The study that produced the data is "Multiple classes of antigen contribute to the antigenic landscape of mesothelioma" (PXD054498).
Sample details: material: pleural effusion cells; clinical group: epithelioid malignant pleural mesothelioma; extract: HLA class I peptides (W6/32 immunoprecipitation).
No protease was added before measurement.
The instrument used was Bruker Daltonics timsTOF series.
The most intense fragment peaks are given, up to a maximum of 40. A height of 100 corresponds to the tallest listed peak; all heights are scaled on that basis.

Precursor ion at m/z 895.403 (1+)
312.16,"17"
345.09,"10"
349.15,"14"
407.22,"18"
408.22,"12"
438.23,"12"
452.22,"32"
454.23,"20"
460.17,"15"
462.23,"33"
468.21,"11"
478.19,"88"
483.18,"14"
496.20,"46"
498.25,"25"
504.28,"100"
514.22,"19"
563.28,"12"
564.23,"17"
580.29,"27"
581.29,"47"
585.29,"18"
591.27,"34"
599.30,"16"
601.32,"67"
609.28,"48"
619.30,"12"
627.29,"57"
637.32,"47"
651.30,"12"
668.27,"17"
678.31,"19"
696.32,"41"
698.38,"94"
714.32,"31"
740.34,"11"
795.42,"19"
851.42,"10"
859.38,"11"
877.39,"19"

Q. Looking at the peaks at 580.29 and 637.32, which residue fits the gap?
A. Gap 57.03: glycine (G), residue mass 57.02.

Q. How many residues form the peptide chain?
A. Peptide length = 8 residues.

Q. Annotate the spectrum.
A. 496.20: b5-H2O, 514.22: b5, 580.29: y5, 599.30: a6, 609.28: b6-H2O, 619.30: y6-H2O, 627.29: b6, 637.32: y6, 696.32: b7-H2O, 714.32: b7, 877.39: precursor-H2O

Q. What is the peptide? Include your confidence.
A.
#1 EEGPTLSY [secure]

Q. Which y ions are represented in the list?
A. y5 and y6.